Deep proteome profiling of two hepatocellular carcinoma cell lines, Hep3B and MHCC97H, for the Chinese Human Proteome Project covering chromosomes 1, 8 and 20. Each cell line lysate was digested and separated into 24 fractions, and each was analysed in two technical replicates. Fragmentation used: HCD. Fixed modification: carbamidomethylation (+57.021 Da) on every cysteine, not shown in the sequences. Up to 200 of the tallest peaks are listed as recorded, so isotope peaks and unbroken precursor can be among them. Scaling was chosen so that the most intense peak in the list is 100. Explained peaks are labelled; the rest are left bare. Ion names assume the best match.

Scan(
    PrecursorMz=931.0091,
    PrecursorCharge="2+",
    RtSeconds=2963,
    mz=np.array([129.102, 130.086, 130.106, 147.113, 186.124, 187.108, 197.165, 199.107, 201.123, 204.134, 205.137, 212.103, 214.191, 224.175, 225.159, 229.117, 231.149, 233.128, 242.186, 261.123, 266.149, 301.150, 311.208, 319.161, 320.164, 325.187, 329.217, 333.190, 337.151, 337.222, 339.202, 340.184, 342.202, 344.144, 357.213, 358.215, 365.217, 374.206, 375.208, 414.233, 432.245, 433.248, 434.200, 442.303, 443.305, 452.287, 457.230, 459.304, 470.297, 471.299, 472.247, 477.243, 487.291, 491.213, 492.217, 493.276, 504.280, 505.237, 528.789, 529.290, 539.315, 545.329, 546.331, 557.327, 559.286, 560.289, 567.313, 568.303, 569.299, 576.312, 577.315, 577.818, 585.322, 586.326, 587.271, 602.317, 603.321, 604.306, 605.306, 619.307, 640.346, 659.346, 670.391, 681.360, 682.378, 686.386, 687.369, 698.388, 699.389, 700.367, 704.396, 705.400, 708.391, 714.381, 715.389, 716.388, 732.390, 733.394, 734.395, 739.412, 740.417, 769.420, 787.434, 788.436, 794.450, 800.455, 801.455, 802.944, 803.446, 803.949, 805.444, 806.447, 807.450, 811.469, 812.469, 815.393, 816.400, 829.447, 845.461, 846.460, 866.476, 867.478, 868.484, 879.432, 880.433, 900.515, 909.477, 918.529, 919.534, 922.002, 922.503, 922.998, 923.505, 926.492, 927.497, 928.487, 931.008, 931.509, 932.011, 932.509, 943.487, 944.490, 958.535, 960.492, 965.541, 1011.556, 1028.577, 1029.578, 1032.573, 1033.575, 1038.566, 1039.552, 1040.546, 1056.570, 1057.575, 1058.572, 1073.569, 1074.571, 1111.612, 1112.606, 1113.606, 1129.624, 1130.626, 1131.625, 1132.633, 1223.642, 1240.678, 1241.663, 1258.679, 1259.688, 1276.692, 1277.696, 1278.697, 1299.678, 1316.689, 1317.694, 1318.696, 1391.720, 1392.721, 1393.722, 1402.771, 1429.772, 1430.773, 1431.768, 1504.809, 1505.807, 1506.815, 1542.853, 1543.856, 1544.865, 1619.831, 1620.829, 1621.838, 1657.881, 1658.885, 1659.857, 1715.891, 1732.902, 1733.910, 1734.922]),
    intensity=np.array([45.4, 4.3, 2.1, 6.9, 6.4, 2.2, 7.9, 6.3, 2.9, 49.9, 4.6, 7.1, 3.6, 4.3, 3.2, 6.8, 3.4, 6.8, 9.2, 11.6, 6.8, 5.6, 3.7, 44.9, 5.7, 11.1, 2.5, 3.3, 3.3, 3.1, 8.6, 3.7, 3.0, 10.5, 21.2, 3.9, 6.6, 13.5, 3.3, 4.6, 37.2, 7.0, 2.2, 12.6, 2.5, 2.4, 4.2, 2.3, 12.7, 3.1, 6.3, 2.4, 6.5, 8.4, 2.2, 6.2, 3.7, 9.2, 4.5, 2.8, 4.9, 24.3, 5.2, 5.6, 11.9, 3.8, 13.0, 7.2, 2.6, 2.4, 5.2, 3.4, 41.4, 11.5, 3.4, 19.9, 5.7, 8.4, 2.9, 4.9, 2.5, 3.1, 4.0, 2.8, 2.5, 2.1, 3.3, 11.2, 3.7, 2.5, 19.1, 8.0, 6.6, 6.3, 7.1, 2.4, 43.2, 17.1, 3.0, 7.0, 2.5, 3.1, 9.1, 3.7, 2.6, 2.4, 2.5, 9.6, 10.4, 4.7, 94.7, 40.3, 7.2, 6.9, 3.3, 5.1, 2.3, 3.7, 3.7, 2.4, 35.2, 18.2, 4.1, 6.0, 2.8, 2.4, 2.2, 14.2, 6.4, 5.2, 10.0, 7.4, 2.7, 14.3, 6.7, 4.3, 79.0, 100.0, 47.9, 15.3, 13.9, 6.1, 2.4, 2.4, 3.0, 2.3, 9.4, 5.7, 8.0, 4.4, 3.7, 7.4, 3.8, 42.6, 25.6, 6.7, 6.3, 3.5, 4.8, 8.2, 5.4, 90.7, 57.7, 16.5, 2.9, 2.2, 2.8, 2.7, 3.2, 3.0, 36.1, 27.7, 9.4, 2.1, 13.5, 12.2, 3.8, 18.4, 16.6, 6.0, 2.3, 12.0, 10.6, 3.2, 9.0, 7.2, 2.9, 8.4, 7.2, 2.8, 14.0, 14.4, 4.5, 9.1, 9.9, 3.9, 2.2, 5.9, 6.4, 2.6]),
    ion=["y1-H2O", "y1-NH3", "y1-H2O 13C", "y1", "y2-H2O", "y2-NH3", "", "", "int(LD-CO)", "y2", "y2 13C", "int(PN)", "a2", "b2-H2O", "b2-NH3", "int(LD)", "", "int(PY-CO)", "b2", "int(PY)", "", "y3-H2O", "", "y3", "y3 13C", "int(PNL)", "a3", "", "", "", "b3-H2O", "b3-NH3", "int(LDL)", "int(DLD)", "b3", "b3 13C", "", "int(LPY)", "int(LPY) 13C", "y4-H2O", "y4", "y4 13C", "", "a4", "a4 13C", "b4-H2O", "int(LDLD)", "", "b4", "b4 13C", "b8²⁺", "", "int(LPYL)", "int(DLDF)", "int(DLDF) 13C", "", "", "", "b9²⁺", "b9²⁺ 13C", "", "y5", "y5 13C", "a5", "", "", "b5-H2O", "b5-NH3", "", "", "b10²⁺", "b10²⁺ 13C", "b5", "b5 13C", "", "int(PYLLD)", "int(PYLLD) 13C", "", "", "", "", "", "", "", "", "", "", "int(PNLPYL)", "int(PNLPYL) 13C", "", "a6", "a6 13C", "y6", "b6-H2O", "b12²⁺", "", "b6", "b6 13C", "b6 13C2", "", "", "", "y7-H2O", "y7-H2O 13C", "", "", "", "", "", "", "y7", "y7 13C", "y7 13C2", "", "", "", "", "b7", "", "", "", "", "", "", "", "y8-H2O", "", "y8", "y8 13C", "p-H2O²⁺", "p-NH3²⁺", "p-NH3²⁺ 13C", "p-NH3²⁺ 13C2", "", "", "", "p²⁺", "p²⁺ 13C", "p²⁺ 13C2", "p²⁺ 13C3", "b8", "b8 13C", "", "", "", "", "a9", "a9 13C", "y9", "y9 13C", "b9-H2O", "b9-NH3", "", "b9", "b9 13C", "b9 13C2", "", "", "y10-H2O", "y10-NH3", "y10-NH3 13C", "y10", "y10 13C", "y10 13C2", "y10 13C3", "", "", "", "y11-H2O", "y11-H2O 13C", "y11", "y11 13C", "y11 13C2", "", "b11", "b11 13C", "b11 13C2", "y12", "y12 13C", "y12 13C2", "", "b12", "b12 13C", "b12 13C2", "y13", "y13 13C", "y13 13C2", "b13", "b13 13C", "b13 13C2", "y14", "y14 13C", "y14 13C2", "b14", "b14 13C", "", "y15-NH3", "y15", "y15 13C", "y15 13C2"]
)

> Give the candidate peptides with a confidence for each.
KLDLDFPNLPYLLDGK (very strong)

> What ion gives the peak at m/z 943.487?
m/z 943.487 is labelled b8, which refers to the first 8 residues (KLDLDFPN), charge 1+.

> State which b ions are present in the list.
b2, b3, b4, b5, b6, b7, b8, b9, b10, b11, b12, b13 and b14.

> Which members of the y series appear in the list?
y1, y2, y3, y4, y5, y6, y7, y8, y9, y10, y11, y12, y13, y14 and y15.